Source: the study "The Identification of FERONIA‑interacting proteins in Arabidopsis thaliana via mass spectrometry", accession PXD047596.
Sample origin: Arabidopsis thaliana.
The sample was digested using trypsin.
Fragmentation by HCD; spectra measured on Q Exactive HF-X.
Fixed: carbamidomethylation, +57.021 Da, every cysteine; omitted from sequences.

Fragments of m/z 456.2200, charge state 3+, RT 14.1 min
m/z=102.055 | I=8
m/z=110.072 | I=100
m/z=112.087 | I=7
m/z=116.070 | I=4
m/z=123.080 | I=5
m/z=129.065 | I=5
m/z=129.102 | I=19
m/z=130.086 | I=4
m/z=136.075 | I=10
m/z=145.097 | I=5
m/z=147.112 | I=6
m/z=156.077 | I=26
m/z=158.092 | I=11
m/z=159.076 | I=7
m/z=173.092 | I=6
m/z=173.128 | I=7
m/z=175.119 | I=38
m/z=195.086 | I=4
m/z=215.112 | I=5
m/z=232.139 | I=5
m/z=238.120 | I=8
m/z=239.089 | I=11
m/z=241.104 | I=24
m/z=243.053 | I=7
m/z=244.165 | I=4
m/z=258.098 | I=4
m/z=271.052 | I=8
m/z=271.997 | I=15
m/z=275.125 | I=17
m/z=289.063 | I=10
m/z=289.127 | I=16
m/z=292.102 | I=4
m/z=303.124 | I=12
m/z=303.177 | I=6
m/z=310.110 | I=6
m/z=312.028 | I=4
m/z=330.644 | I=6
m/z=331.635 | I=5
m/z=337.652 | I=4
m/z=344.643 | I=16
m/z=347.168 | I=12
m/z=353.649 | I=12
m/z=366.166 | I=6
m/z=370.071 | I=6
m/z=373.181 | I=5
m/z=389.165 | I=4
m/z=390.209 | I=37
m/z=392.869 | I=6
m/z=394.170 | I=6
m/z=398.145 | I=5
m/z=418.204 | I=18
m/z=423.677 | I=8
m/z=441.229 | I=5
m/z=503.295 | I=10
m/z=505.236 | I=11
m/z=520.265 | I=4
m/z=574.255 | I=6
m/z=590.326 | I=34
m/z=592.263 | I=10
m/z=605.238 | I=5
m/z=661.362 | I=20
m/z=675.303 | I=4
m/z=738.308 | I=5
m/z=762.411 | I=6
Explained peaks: 110.072 immonium H, 112.087 immonium R-NH3, 129.065 int. AG, 145.097 int. TA-CO, 158.092 y1-NH3, 159.076 int. GT, 173.092 int. TA, 175.119 y1, 195.086 int. GH, 215.112 y2-NH3, 232.139 y2, 292.102 b3-H2O, 303.124 b6++, 303.177 y3, 310.110 b3, 344.643 b7-H2O++, 353.649 b7++, 373.181 y4-NH3, 389.165 b8++, 390.209 y4, 423.677 b9-H2O++, 441.229 y9-H2O++, 503.295 y5, 520.265 y11-H2O++, 590.326 y6, 605.238 b6, 661.362 y7, 762.411 y8
Match: DGHGTHTASISAGR
Confidence in the match: 0.99
Other contenders: none in contention
Mods: none; Molecular formula: C54H87N21O21; Calculated mass: 1365.6385 Da; Explained intensity: 54%; Observed mass: 1365.638 Da; Order taken from the database: D1-H3, G4-H6